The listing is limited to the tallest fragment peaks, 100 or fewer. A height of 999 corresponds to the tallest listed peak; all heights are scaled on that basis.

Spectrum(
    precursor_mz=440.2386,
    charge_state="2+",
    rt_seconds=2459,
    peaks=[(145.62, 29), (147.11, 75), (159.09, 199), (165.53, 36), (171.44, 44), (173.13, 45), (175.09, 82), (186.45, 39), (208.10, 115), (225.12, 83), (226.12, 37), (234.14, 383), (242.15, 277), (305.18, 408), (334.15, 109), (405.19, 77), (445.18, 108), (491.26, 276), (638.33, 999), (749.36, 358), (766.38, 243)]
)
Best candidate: LQFWASK
Posterior probability: 0.99
Not ruled out: none close
Intensity explained: 76%
Backbone bonds with an ion: 5 of 6
Taxon: Arabidopsis thaliana
Precursor neutral mass: 878.463 Da
Termini: one end was not made by the enzyme
Residues whose order the peaks leave open: L1-Q2
What each peak is: y1 at 147.11, b2-NH3 at 225.12, y2 at 234.14, b2 at 242.15, y3 at 305.18, internal-FW at 334.15, internal-FWA at 405.19, y4 at 491.26, y5 at 638.33, y6-NH3 at 749.36

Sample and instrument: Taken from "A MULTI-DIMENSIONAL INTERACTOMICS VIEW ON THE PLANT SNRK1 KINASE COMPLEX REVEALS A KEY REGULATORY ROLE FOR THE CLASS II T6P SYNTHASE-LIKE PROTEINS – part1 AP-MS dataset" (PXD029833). Taxonomy: Arabidopsis thaliana. The peptides come from proteins digested with trypsin.